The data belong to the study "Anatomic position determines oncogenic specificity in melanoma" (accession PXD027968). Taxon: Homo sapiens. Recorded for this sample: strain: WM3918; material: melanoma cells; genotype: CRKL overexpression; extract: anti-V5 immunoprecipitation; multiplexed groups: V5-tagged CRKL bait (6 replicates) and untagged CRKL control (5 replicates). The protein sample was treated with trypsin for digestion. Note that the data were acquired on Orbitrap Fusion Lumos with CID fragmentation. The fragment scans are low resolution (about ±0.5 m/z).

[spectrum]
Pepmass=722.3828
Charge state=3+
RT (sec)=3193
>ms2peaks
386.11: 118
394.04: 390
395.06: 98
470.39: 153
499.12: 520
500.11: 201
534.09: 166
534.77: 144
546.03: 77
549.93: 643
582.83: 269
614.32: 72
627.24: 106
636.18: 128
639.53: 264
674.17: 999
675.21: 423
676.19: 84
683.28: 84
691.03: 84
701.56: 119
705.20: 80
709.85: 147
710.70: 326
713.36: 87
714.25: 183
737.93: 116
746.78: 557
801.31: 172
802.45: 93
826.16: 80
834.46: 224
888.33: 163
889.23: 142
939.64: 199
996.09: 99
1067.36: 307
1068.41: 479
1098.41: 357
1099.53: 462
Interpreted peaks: y4+ 499.12, y5+ +Q 627.24, y6+ +S 714.25, y7+ +S 801.31, y8+ +S 888.33, y10+ +PL 1098.41, y10++ 549.93, y11++ +Q 614.32, y14++ +PPA 746.78, b3+ +(tmt)-GMQ 546.03, b4+ +Q 674.17, b8+ 1067.36, b9++ +P 582.83, b10++ +L 639.53, b11++ +S 683.28, b17++ 996.09, b16++ or y17++ 939.64, y4+ isotope 500.11, b4+ isotope 675.21, y7+ isotope 802.45
Candidates: {"(tmt)-GMQQPPAQPLSSSQPNLR": 0.99}
PTMs: a TMT 6/10/11-plex tag on the N-terminus
Calculated monoisotopic mass: 2164.1262 Da
Matched intensity: 61%
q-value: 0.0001
Protein: Trinucleotide repeat-containing gene 6A protein (TNRC6A, Q8NDV7)
Residues: 1346-1363